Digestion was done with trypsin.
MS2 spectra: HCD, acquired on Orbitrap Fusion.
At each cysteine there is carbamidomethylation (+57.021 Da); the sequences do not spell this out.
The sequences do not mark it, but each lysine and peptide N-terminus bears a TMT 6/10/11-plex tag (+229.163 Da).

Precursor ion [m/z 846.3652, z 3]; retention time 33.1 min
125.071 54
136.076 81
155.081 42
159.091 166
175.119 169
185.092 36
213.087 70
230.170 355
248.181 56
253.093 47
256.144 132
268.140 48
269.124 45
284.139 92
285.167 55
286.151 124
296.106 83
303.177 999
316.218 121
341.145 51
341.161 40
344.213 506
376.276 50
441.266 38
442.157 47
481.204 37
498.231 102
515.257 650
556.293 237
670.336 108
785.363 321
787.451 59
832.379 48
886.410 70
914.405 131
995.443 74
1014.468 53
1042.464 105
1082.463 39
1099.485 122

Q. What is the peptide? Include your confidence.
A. NPDNDEQGPWCYTTDPDQR - 99%

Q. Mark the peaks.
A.
175.119: y1 +R
303.177: y2 +Q
515.257: y4 +PD
832.379: y7 +TTD
995.443: y8 +Y
344.213: b1 +N
441.266: b2 +P
556.293: b3 +D
670.336: b4 +N
785.363: b5 +D
914.405: b6 +E
1042.464: b7 +Q
1099.485: b8 +G
285.167: y2-H2O
286.151: y2-NH3
1082.463: b8-NH3
316.218: a1
886.410: a6
1014.468: a7
155.081: int(GP)
185.092: int(PD-CO)
213.087: int(PD)
256.144: int(PW-CO)
284.139: int(PW)
341.145: int(PDQ)
341.161: int(GPW)
442.157: int(PDND)
136.076: imm. Y
159.091: imm. W
230.170: tag ion

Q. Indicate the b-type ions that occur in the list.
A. b1, b2, b3, b4, b5, b6, b7 and b8.

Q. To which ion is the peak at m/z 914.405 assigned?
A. The identity of the m/z 914.405 peak is b6: the first 6 residues (NPDNDE), charge 1+.